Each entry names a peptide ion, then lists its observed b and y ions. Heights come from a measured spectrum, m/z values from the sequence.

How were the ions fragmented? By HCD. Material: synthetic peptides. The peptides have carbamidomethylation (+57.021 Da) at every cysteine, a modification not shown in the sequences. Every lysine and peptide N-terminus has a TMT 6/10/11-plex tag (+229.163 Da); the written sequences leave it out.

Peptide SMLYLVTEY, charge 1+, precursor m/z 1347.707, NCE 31
317.202, 7 b1
448.243, 26 b2
561.327, 52 b3
724.390, 95 b4
837.474, 100 b5
936.543, 56 b6
1037.590, 17 b7
1166.633, 12 b8

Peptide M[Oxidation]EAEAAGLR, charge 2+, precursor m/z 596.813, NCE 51
175.119, 100 y1
288.203, 4 y2
345.224, 7 y3
377.206, 2 b1
416.262, 8 y4
487.299, 30 y5
506.248, 4 b2
577.285, 2 b3
616.341, 5 y6
687.378, 20 y7
706.328, 4 b4
777.365, 2 b5
816.421, 10 y8

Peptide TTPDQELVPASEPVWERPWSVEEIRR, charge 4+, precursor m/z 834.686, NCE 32
175.119, 15 y1
432.266, 11 b2
444.304, 1 y3
613.660, 6 y14 3+
644.345, 13 b4
664.365, 2 y10 2+
741.715, 47 y18 3+
772.404, 12 b5
774.738, 4 y19 3+
812.432, 1 y20 3+
901.446, 49 b6
919.987, 18 y14 2+
984.508, 2 y15 2+
1014.531, 29 b7
1028.024, 10 y16 2+
1054.542, 1 b25 3+
1063.542, 8 y17 2+
1083.057, 3 b17 2+
1112.069, 100 y18 2+
1113.599, 36 b8
1161.603, 8 y19 2+
1171.622, 1 y9
1218.145, 2 y20 2+

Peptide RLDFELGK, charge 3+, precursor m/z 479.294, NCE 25
273.694, 4 y3 2+
307.695, 100 b3 2+
376.276, 3 y1
381.229, 4 b4 2+
433.297, 25 y2
445.750, 25 b5 2+
502.292, 13 b6 2+
530.803, 2 b7 2+
546.381, 17 y3
675.424, 4 y4
822.492, 40 y5
890.493, 2 b5

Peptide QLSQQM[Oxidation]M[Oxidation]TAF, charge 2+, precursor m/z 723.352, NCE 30
166.086, 10 y1
237.123, 7 y2
338.171, 3 y3
358.229, 22 b1
471.313, 47 b2
558.345, 38 b3
686.403, 67 b4
814.462, 100 b5
961.497, 63 b6
1108.533, 10 b7